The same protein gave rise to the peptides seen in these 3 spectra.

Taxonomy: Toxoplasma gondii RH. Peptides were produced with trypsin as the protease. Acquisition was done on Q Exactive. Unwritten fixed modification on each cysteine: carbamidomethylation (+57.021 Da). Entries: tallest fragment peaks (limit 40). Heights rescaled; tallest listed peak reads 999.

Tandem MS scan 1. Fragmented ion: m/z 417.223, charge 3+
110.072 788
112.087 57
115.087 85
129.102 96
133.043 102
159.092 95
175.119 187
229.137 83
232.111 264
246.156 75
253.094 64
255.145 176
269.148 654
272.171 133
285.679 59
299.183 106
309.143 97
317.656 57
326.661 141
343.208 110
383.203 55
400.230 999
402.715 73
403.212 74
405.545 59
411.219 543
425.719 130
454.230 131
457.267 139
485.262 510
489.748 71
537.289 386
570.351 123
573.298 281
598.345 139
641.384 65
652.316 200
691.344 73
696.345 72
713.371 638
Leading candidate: RAAWIDHGAPR
Reliability: very high
Also possible: none in contention
Annotated peaks: 175.119 y1 | 272.171 y2 | 343.208 y3 | 400.230 y4 | 537.289 y5 | 269.148 y5++ | 652.316 y6 | 326.661 y6++ | 383.203 y7++ | 299.183 b3 | 485.262 b4 | 598.345 b5 | 713.371 b6 | 425.719 b7++ | 454.230 b8++ | 489.748 b9++ | 255.145 y2-NH3 | 317.656 y6-H2O++ | 696.345 b6-NH3 | 457.267 a4 | 570.351 a5 | 411.219 p-H2O+++ | 253.094 internal DH | 110.072 H immonium | 112.087 R-NH3 immonium | 159.092 W immonium

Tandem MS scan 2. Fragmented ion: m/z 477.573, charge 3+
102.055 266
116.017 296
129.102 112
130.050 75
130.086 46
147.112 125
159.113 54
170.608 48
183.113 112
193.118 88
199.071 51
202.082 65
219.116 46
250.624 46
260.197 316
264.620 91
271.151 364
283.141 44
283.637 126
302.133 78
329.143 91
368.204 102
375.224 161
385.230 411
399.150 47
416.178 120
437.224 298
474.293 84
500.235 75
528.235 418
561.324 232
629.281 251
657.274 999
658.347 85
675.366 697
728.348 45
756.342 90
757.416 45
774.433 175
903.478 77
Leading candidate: RGGPCEVNSVDLK
Reliability: very high
Also possible: none in contention
Annotated peaks: 147.112 y1 | 260.197 y2 | 375.224 y3 | 474.293 y4 | 561.324 y5 | 675.366 y6 | 774.433 y7 | 903.478 y8 | 271.151 b3 | 368.204 b4 | 528.235 b5 | 264.620 b5++ | 657.274 b6 | 329.143 b6++ | 756.342 b7 | 129.102 y1-H2O | 130.086 y1-NH3 | 629.281 a6 | 728.348 a7 | 202.082 internal NS | 302.133 internal SVD | 416.178 internal NSVD | 102.055 E immonium

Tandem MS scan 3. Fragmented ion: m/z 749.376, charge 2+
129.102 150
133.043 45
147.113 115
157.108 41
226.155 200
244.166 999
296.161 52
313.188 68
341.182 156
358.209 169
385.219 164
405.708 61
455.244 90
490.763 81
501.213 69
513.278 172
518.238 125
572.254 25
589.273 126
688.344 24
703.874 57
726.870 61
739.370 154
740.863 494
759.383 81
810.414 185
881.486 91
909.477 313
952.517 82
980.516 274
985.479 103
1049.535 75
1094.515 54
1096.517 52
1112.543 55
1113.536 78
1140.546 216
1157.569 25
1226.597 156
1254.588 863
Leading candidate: RVEQPEAVACNPK
Reliability: very high
Also possible: none in contention
Annotated peaks: 147.113 y1 | 244.166 y2 | 358.209 y3 | 518.238 y4 | 589.273 y5 | 688.344 y6 | 759.383 y7 | 985.479 y9 | 1113.536 y10 | 385.219 b3 | 513.278 b4 | 739.370 b6 | 810.414 b7 | 405.708 b7++ | 909.477 b8 | 455.244 b8++ | 980.516 b9 | 490.763 b9++ | 1140.546 b10 | 1254.588 b11 | 129.102 y1-H2O | 226.155 y2-H2O | 341.182 y3-NH3 | 501.213 y4-NH3 | 572.254 y5-NH3 | 1096.517 y10-NH3 | 881.486 a8 | 952.517 a9 | 1226.597 a11 | 740.863 p-NH3++ | 133.043 C(cam) immonium

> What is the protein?
Uncharacterized protein (BN1205_062040, V4YRN2).

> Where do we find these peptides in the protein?
RGGPCEVNSVDLK (302-314), RVEQPEAVACNPK (691-703), RAAWIDHGAPR (704-714).

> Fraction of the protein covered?
37 of 720 residues, which is 5%.